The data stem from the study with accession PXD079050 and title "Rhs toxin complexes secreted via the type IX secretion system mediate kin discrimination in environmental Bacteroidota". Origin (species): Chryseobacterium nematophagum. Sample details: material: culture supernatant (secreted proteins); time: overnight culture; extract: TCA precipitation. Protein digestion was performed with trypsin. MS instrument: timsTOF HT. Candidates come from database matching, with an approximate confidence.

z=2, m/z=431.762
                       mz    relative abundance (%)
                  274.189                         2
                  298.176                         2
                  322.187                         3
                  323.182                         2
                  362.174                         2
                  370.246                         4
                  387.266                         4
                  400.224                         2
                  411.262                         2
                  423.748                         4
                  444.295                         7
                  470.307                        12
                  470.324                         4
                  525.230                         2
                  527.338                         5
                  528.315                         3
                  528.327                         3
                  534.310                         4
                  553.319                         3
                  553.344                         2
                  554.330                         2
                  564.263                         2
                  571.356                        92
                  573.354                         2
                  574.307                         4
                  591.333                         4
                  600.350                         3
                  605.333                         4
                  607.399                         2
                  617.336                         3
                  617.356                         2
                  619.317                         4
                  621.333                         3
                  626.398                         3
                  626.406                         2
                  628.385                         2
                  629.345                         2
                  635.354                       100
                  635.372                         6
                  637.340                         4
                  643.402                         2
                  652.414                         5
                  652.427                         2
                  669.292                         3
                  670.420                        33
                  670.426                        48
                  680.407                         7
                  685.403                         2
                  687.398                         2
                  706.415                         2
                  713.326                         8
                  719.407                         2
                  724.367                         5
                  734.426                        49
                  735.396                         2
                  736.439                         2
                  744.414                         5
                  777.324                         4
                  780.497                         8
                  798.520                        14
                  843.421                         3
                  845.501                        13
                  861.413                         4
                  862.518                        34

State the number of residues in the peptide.
The peptide has 7 residues.

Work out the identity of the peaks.
274.19 y2
362.17 int(TM(ox)L)
370.25 y3-NH3
387.27 y3
470.31 y4-CH4SO
534.31 y4
571.36 y5-CH4SO
617.34 y5-H2O
635.35 y5
670.43 y6-CH4SO
734.43 y6
862.52 parent

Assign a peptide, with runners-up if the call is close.
1) KVTM(ox)LVR (prob. 0.95)